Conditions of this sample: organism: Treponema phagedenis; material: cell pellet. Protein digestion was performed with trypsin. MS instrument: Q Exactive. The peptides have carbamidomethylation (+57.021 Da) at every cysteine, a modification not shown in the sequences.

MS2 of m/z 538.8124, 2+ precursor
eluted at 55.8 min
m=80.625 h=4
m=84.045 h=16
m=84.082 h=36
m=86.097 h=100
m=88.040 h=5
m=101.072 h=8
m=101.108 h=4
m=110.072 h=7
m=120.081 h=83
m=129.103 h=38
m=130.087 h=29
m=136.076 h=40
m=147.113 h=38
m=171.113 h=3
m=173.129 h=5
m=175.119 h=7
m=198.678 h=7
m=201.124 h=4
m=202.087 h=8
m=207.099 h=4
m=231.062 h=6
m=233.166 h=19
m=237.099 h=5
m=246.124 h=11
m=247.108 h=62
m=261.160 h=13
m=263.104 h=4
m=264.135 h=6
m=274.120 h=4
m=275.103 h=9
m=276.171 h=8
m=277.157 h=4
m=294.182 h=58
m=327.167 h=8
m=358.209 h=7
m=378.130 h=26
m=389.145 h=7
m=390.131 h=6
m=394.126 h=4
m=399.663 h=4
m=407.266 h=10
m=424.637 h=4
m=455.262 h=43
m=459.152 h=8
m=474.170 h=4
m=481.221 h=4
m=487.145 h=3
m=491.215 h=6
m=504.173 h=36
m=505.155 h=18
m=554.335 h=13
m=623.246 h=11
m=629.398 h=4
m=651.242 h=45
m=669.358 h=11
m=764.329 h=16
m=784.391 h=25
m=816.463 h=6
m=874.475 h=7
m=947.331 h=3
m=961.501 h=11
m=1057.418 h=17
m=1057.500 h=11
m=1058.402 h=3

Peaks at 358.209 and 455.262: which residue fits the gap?
A gap of 97.053 fits proline (P), residue mass 97.053.

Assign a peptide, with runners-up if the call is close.
IFFTLPPNK
Assignment confidence: 0.99

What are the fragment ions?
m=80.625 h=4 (?)
m=84.045 h=16 (?)
m=84.082 h=36 (imm. K-17)
m=86.097 h=100 (imm. L/I)
m=88.040 h=5 (?)
m=101.072 h=8 (?)
m=101.108 h=4 (imm. K)
m=110.072 h=7 (?)
m=120.081 h=83 (imm. F)
m=129.103 h=38 (y1-18)
m=130.087 h=29 (y1-17)
m=136.076 h=40 (?)
m=147.113 h=38 (y1)
m=171.113 h=3 (?)
m=173.129 h=5 (?)
m=175.119 h=7 (?)
m=198.678 h=7 (?)
m=201.124 h=4 (?)
m=202.087 h=8 (?)
m=207.099 h=4 (?)
m=231.062 h=6 (?)
m=233.166 h=19 (a2)
m=237.099 h=5 (?)
m=246.124 h=11 (?)
m=247.108 h=62 (?)
m=261.160 h=13 (b2)
m=263.104 h=4 (?)
m=264.135 h=6 (?)
m=274.120 h=4 (?)
m=275.103 h=9 (?)
m=276.171 h=8 (?)
m=277.157 h=4 (?)
m=294.182 h=58 (?)
m=327.167 h=8 (?)
m=358.209 h=7 (y3)
m=378.130 h=26 (?)
m=389.145 h=7 (?)
m=390.131 h=6 (?)
m=394.126 h=4 (?)
m=399.663 h=4 (?)
m=407.266 h=10 (?)
m=424.637 h=4 (?)
m=455.262 h=43 (y4)
m=459.152 h=8 (?)
m=474.170 h=4 (?)
m=481.221 h=4 (?)
m=487.145 h=3 (?)
m=491.215 h=6 (?)
m=504.173 h=36 (?)
m=505.155 h=18 (?)
m=554.335 h=13 (?)
m=623.246 h=11 (?)
m=629.398 h=4 (?)
m=651.242 h=45 (?)
m=669.358 h=11 (?)
m=764.329 h=16 (?)
m=784.391 h=25 (?)
m=816.463 h=6 (b7)
m=874.475 h=7 (?)
m=947.331 h=3 (?)
m=961.501 h=11 (?)
m=1057.418 h=17 (?)
m=1057.500 h=11 (?)
m=1058.402 h=3 (?)

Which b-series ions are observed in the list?
b2 and b7.

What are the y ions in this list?
y1, y3 and y4.

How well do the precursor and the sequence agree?
Compared with the calculated m/z (538.8106), the error amounts to +3.4 ppm.